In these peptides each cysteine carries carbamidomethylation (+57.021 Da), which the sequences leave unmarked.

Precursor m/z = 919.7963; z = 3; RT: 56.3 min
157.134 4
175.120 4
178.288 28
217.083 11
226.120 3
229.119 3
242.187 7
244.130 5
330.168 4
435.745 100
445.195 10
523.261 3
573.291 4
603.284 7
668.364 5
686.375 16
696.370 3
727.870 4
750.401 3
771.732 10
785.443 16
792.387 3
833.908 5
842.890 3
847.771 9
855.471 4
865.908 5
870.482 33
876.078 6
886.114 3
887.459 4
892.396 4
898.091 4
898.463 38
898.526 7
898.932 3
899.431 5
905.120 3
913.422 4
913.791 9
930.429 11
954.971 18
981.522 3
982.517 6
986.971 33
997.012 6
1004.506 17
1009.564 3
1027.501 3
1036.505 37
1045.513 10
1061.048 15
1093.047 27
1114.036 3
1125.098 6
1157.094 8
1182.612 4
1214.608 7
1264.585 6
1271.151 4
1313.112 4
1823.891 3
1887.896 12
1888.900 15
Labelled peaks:
y(1) 175.120
y(7) 870.482
y(7) 2+ 435.745
y(13) 2+ 727.870
y(14) 2+ 792.387
y(15) 2+ 865.908
y(16) 2+ 930.429
y(17) 2+ 986.971
y(18) 2+ 1036.505
y(19) 2+ 1093.047
y(20) 2+ 1157.094
y(21) 2+ 1214.608
y(22) 2+ 1271.151
y(22) 3+ 847.771
y(23) 3+ 886.114
b(2) 217.083
b(3) 330.168
b(4) 445.195
b(5) 573.291
b(6) 686.375
b(7) 785.443
b(8) 898.526
b(17) 1887.896
y(10)-NH3 1182.612
y(15)-CH4SO 2+ 833.908
y(17)-CH4SO 2+ 954.971
y(18)-CH4SO 2+ 1004.506
y(18)-H2O 2+ 1027.501
y(19)-CH4SO 2+ 1061.048
y(20)-CH4SO 2+ 1125.098
b(6)-H2O 668.364
b(9)-H2O 1009.564
b(17)-CH4SO 1823.891
prec-CH4SO 3+ 898.463
prec-H2O 3+ 913.791
DL internal 229.119
KL internal 242.187
DK internal 244.130
PEEAIR internal 696.370
b(17) M+1 1888.900
Ranking:
1) TDLDKLVIEM[Oxidation]ETN[Ammonia-loss]GTIDPEEAIRR, 65%

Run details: The sample is from Escherichia coli. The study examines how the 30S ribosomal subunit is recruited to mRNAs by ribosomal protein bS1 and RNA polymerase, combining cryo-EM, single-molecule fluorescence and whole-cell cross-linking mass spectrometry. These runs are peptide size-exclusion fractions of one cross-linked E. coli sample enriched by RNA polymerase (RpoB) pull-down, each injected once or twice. The sample was digested using trypsin. MS/MS on Orbitrap Fusion Lumos, fragmentation by HCD.